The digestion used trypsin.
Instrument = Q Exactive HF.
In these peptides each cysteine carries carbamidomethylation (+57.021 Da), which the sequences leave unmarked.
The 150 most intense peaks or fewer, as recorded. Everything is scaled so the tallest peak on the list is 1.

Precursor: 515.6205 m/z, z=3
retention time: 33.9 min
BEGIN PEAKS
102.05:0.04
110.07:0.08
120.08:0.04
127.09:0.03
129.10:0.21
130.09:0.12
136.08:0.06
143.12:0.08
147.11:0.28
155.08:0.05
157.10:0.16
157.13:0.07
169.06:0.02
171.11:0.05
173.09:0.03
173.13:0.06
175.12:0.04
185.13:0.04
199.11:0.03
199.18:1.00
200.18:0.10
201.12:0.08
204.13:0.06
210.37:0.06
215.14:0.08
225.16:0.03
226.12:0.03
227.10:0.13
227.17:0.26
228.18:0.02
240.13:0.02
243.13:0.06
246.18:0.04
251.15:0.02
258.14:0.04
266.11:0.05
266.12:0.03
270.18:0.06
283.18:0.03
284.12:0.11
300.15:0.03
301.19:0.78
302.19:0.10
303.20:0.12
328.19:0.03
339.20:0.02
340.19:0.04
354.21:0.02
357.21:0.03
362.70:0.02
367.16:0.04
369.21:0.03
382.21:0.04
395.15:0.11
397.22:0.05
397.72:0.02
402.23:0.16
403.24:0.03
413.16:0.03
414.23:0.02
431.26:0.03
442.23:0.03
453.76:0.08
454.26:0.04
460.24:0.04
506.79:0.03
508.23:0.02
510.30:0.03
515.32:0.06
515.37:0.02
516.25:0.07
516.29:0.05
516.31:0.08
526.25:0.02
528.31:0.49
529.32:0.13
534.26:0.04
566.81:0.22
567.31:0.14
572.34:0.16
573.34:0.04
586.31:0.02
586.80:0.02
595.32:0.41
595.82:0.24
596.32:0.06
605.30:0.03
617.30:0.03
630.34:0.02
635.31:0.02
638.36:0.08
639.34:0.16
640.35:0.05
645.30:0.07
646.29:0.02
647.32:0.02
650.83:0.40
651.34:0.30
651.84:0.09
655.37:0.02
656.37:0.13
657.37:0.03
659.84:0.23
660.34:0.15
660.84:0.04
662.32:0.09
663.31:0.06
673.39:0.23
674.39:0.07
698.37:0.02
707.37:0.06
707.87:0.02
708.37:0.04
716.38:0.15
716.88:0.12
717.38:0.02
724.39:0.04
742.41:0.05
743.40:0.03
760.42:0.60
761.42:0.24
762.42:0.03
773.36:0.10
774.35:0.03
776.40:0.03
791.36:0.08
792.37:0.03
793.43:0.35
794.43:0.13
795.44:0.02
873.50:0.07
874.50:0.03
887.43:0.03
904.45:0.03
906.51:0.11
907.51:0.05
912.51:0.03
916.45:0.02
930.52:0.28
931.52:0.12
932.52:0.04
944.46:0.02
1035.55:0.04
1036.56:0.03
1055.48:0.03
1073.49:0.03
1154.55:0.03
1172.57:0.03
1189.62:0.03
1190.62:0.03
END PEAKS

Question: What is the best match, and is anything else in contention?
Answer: LLEGPELHQPQGVK
Estimated confidence: high, 99%
Close rivals: none close

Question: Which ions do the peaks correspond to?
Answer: 102.05 = imm(E) | 110.07 = imm(H) | 127.09 = internal GP-CO | 129.10 = y1-H2O | 130.09 = y1-NH3 | 147.11 = y1 | 155.08 = internal GP | 157.10 = internal GV | 199.11 = internal PE-CO | 199.18 = a2 | 200.18 = a2 iso1 | 215.14 = internal LE-CO | 226.12 = internal QP | 227.10 = internal PE | 227.17 = b2 | 228.18 = b2 iso1 | 243.13 = internal LE | 246.18 = y2 | 251.15 = internal LH | 266.11 = internal EGP-H2O | 266.12 = internal HQ | 284.12 = internal EGP | 300.15 = internal LEG | 303.20 = y3 | 340.19 = internal PEL | 382.21 = internal PQGV | 397.22 = y7++ | 397.72 = y7++ iso1 | 413.16 = internal EGPE | 414.23 = y4-NH3 | 431.26 = y4 | 453.76 = y8++ | 454.26 = y8++ iso1 | 528.31 = y5 | 529.32 = y5 iso1 | 566.81 = y10++ | 567.31 = y10++ iso1 | 586.31 = y11-H2O++ | 586.80 = y11-NH3++ | 595.32 = y11++ | 595.82 = y11++ iso1 | 596.32 = y11++ iso2 | 605.30 = internal PELHQ | 650.83 = y12-H2O++ | 651.34 = y12-H2O++ iso1 | 651.84 = y12-H2O++ iso2 | 656.37 = y6 | 657.37 = y6 iso1 | 659.84 = y12++ | 660.34 = y12++ iso1 | 660.84 = y12++ iso2 | 707.37 = y13-H2O++ | 707.87 = y13-H2O++ iso1 | 716.38 = y13++ | 716.88 = y13++ iso1 | 717.38 = y13++ iso2 | 776.40 = y7-NH3 | 793.43 = y7 | 794.43 = y7 iso1 | 795.44 = y7 iso2 | 906.51 = y8 | 907.51 = y8 iso1 | 1035.55 = y9 | 1036.56 = y9 iso1 | 1189.62 = y11 | 1190.62 = y11 iso1

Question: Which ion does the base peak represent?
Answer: m/z 199.18, ion a2, the first 2 residues (LL), charge 1+, minus CO.

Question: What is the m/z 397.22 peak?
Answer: The annotation at m/z 397.22 is y7++, which stands for the last 7 residues (HQPQGVK), charge 2+.

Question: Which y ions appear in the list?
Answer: y1, y2, y3, y4, y5, y6, y7, y8, y9, y10, y11, y12 and y13.